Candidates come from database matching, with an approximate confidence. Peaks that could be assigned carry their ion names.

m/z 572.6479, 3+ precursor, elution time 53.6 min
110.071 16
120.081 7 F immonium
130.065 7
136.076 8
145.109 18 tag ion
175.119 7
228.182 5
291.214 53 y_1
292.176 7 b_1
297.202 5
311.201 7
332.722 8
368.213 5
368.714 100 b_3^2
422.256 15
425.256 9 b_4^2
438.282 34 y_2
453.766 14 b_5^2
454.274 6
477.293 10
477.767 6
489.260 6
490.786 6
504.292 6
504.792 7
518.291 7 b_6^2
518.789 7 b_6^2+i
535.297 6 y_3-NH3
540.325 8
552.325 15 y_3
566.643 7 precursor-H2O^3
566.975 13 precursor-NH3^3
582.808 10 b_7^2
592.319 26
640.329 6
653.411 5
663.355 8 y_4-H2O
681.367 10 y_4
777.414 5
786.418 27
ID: [iTRAQ4plex]-FK[iTRAQ4plex]D[Carbamidomethyl]LGEENFK[iTRAQ4plex] - moderate, 75% or none of these - very weak, 25%

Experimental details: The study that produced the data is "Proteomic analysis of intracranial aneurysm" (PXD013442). The sample under study is from Homo sapiens. The sample: material: brain vessel tissue; groups in itraq mix: control and three intracranial aneurysm subgroups (pooled). Proteins were cut into peptides with trypsin. The instrument in this experiment was LTQ Orbitrap; ions were fragmented by HCD.